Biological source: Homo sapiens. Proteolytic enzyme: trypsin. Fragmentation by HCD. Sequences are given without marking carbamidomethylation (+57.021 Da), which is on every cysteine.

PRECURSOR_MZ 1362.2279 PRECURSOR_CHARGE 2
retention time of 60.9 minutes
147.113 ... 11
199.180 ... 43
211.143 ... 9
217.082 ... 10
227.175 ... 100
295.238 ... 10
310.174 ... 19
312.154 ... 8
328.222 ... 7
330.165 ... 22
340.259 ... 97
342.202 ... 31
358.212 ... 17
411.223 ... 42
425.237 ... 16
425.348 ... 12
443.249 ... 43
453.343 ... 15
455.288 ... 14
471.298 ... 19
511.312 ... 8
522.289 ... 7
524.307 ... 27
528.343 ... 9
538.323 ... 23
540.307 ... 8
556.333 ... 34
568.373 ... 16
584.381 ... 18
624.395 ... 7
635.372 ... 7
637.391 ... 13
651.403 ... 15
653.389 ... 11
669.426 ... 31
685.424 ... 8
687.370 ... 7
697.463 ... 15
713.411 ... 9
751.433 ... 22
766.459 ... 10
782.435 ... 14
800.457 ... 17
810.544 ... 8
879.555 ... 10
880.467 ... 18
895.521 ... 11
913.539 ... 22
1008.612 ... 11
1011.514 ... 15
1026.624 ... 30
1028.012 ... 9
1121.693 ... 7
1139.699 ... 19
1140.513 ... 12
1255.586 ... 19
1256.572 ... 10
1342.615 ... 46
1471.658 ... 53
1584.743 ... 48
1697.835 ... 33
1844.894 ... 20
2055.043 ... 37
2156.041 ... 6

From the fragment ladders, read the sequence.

The precursor, m/z 1362.2279 with charge state 2+, has neutral mass 2722.441 Da.

In the y series, reading runs from the C-terminus and begins at water plus a proton (19.018):
y1 147.113: +128.095 = K
y2 310.174: +163.061 = Y
y3 411.223: +101.049 = T
y4 524.307: +113.084 = L/I
y5 637.391: +113.084 = L/I
y6 751.433: +114.042 = N
y7 880.467: +129.034 = E
y8 1011.514: +131.047 = M
y10 1255.586: +244.072 = a gap that fits D + E, or M(+15.99) + P (order open)
y11 1342.615: +87.029 = S
y12 1471.658: +129.043 = E
y13 1584.743: +113.085 = L/I
y14 1697.835: +113.092 = L/I
y15 1844.894: +147.059 = F
y17 2055.043: +210.149 = a gap that fits L/I + P (order open)
What is left from the last y ion to MH+: 668.41 = an unassigned stretch

For the b series, read from the N-terminus and start from a proton (1.007):
b2 227.175: +226.168 = maybe L/I + L/I
b3 340.259: +113.084 = L/I
b4 453.343: +113.084 = L/I
b5 568.373: +115.030 = D
b7 766.459: +198.086 = a gap that fits P + T (order open)
b8 879.555: +113.096 = L/I
b9 1026.624: +147.069 = F
b10 1139.699: +113.075 = L/I

Across the two ladders, b 568.373 to the complement of y 2055.043: 101.04 = T
Across the two ladders, b 766.459 to the complement of y 2055.043: 97.05 = P

Reading, N- to C-terminus: [gap 226.168]LLDTPLFLLES[gap 244.072]MENLLTYK (unresolved stretches are given as masses). Any L could be I.

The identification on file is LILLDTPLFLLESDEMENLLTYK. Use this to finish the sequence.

Gap 226.168 -> LI (226.168)
Gap 244.072 -> DE (244.070)
Total: 2722.439 Da calculated, 2722.441 Da from the precursor.

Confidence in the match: 0.99
Explained peaks:
y1: 147.113
a2: 199.180
internal PL: 211.143
internal DT: 217.082
b2: 227.175
y2: 310.174
internal LDT-H2O: 312.154
internal LLT: 328.222
internal LDT: 330.165
b3: 340.259
internal LLD: 342.202
internal PLF: 358.212
y3: 411.223
a4: 425.348
internal LLDT: 443.249
b4: 453.343
internal ILLD: 455.288
internal PLFL: 471.298
y4: 524.307
b5: 568.373
internal PLFLL: 584.381
y5: 637.391
b6-H2O: 651.403
y6: 751.433
b7: 766.459
b8: 879.555
y7: 880.467
b9-H2O: 1008.612
y8: 1011.514
b9: 1026.624
y17^2: 1028.012
b10-H2O: 1121.693
b10: 1139.699
y10: 1255.586
y11: 1342.615
y12: 1471.658
y13: 1584.743
y14: 1697.835
y15: 1844.894
y17: 2055.043